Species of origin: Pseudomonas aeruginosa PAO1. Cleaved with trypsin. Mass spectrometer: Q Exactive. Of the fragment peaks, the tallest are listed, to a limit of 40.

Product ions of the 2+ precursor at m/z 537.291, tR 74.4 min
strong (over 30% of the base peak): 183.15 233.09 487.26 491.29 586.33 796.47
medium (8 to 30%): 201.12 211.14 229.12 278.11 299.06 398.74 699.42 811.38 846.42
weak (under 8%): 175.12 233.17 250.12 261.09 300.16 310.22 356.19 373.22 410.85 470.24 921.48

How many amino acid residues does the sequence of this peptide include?
Length: 9 residues.

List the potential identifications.
YNPLVNPTR (0.99)

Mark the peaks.
y7 = 796.47, y5 = 586.33, y4 = 487.26, internal PL-CO = 183.15, y7^2 = 398.74, internal PL = 211.14, b2 = 278.11, y6 = 699.42, y3 = 373.22, b4-H2O = 470.24, y1 = 175.12, b2-NH3 = 261.09, y3-NH3 = 356.19, a2 = 250.12